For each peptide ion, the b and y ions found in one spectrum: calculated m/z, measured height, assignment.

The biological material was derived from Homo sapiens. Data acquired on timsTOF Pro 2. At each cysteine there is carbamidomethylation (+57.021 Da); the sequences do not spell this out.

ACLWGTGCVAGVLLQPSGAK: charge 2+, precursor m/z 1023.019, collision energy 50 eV
(275.171 0.498) = y3
(345.159 0.614) = b3
(362.203 0.296) = y4
(459.256 1.000) = y5
(531.238 0.617) = b4
(587.315 0.257) = y6
(588.260 0.296) = b5
(689.308 0.187) = b6
(700.399 0.289) = y7
(746.329 0.286) = b7
(813.483 0.617) = y8
(906.360 0.527) = b8
(912.551 0.318) = y9
(969.573 0.215) = y10
(1005.428 0.302) = b9
(1040.610 0.354) = y11
(1076.465 0.228) = b10
(1139.678 0.228) = y12
(1232.555 0.183) = b12
(1299.709 0.180) = y13
(1356.730 0.180) = y14
(1457.778 0.212) = y15
(1458.723 0.132) = b14
(1514.800 0.193) = y16

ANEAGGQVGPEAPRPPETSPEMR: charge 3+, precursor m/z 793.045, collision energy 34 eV
(315.130 0.317) = b3
(386.167 0.415) = b4
(443.188 0.502) = b5
(628.269 0.356) = b7
(648.822 1.000) = y11++
(727.337 0.054) = b8
(748.862 0.532) = y13++
(797.388 0.576) = y14++
(825.899 0.683) = y15++
(875.433 0.756) = y16++
(939.462 0.649) = y17++
(967.973 0.522) = y18++
(996.484 0.434) = y19++
(1032.002 0.488) = y20++
(1096.524 0.317) = y21++
(1178.544 0.229) = b13

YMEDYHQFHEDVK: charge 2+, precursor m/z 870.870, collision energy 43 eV
(246.181 1.000) = y2
(295.111 0.349) = b2
(361.208 0.749) = y3
(490.251 0.367) = y4
(539.181 0.433) = b4
(627.310 0.409) = y5
(702.244 0.330) = b5
(774.378 0.409) = y6
(839.303 0.595) = b6
(902.437 0.270) = y7
(967.361 0.637) = b7
(1039.496 0.316) = y8
(1202.559 0.474) = y9
(1495.558 0.554) = b11
(1594.627 0.042) = b12

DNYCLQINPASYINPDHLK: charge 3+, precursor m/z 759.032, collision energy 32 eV
(393.140 0.959) = b3
(500.267 0.520) = y8++
(553.171 0.798) = b4
(579.301 1.000) = y10++
(609.336 0.277) = y5
(627.828 0.763) = y11++
(666.255 0.474) = b5
(684.849 0.422) = y12++
(723.378 0.491) = y6
(741.391 0.867) = y13++
(794.314 0.543) = b6
(805.420 0.896) = y14++
(836.462 0.480) = y7
(861.962 0.532) = y15++
(941.978 0.965) = y16++
(999.526 0.451) = y8
(1021.441 0.959) = b8
(1023.509 0.127) = y17++
(1086.558 0.347) = y9
(1189.531 0.330) = b10
(1254.648 0.295) = y11

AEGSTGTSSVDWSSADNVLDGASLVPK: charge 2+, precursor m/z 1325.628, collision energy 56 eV
(543.350 0.596) = y5
(604.257 0.664) = b7
(786.436 0.375) = y8
(877.390 1.000) = b10
(899.520 0.664) = y9
(992.417 0.548) = b11
(1265.528 0.760) = b13

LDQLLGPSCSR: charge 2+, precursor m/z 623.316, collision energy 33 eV
(357.177 0.836) = b3
(470.261 0.572) = b4
(583.345 0.862) = b5
(606.266 1.000) = y5
(640.366 0.874) = b6
(663.288 0.924) = y6
(776.372 0.434) = y7
(889.456 0.686) = y8
(1017.515 0.346) = y9
(1132.542 0.415) = y10

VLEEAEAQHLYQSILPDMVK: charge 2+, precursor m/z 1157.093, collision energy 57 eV
(542.282 0.808) = b5
(589.301 1.000) = y5
(671.325 0.444) = b6
(702.385 0.417) = y6
(742.362 0.471) = b7
(815.470 0.294) = y7
(870.420 0.813) = b8
(1007.479 0.059) = b9
(1030.560 0.214) = y9
(1120.563 0.487) = b10
(1193.623 0.460) = y10
(1283.627 0.465) = b11
(1306.708 0.455) = y11
(1443.766 0.599) = y12
(1611.801 0.310) = b14

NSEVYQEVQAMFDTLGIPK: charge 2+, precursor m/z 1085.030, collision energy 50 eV
(202.082 0.609) = b2
(244.166 0.597) = y2
(331.125 0.974) = b3
(357.250 0.523) = y3
(414.271 0.635) = y4
(430.193 1.000) = b4
(527.355 0.365) = y5
(593.257 0.635) = b5
(628.403 0.768) = y6
(721.315 0.712) = b6
(743.430 0.365) = y7
(850.358 0.566) = b7
(890.498 0.219) = y8
(949.426 0.468) = b8
(1021.539 0.429) = y9
(1077.485 0.253) = b9
(1092.576 0.828) = y10
(1148.522 0.322) = b10
(1220.634 0.348) = y11
(1279.562 0.172) = b11
(1319.703 0.227) = y12
(1448.745 0.446) = y13
(1576.804 0.223) = y14

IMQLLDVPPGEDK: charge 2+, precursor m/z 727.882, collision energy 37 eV
(373.190 1.000) = b3
(391.182 0.656) = y3
(448.204 0.856) = y4
(545.257 0.575) = y5
(642.309 0.625) = y6
(714.385 0.425) = b6
(741.378 0.344) = y7
(856.405 0.812) = y8
(910.507 0.625) = b8
(969.489 0.600) = y9
(1082.573 0.269) = y10
(1193.623 0.381) = b11